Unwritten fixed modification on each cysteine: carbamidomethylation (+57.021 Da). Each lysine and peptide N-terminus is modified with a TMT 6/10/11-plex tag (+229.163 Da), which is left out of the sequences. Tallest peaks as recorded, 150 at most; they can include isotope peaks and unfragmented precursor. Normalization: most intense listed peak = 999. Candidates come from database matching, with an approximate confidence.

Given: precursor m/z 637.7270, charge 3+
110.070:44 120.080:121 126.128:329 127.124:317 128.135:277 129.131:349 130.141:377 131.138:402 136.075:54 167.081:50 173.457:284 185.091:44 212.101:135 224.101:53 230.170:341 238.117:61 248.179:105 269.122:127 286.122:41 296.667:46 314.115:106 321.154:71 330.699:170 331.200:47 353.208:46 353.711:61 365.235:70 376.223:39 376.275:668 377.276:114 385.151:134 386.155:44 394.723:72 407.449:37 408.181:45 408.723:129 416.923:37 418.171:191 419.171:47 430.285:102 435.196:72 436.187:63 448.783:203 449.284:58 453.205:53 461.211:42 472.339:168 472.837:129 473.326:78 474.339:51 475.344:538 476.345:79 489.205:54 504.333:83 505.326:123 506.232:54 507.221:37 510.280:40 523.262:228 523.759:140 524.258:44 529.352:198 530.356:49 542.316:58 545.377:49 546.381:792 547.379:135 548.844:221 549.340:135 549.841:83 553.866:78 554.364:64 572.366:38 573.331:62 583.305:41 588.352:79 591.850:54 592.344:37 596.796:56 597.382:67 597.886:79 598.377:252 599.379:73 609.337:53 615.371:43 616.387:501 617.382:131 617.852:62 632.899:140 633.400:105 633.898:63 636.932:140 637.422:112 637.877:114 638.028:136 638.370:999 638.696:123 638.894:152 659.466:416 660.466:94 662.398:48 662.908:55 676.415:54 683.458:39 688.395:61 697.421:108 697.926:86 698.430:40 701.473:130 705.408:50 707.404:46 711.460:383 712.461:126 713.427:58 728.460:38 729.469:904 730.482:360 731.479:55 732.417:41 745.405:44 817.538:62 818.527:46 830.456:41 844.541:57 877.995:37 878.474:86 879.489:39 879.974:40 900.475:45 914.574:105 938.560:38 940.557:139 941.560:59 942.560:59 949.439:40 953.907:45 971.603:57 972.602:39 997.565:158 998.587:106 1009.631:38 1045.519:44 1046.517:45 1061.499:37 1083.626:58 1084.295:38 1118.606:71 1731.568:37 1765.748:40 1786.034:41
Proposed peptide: TVVSIPNGPSALAVK (very strong, 99%)
Modified residues: only the fixed ones | Molecular formula: C81[13C]8H153N19[15N]2O24 | Error: -0.8 ppm | Cleavages seen: 11 of 14 | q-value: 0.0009 | Observed mass: 1910.159 Da
Annotation: 126.13 = tag reporter; 127.12 = tag reporter; 128.14 = tag reporter; 129.13 = tag reporter; 130.14 = tag reporter; 131.14 = tag reporter; 167.08 = int PS-H2O; 185.09 = int PS; 212.10 = int PN; 230.17 = intact tag; 269.12 = int PNG; 376.28 = y1; 377.28 = y1+i; 430.29 = b2; 448.78 = y7-H2O(2+); 449.28 = y7-H2O(2+)+i; 453.21 = int PNGPS; 475.34 = y2; 476.35 = y2+i; 529.35 = b3; 530.36 = b3+i; 546.38 = y3; 591.85 = y10(2+); 598.38 = b4-H2O; 599.38 = b4-H2O+i; 616.39 = b4; 659.47 = y4; 660.47 = y4+i; 701.47 = a5; 711.46 = b5-H2O; 712.46 = b5-H2O+i; 729.47 = b5; 817.54 = y6; 914.57 = y7; 940.56 = b7; 941.56 = b7+i; 942.56 = b7+2i; 971.60 = y8; 972.60 = y8+i

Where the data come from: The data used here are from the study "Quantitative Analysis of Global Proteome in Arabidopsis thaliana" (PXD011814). This one is from Arabidopsis thaliana. Quantitative proteomics of Arabidopsis thaliana seedlings comparing the gr1 mutant with wild type. Samples were TMT 6-plex labelled, pooled and fractionated by high pH reverse-phase HPLC, so each run is one fraction of the mixed sample. The sample: material: seedling. The protease here was trypsin. How were the spectra acquired? On Q Exactive, using HCD.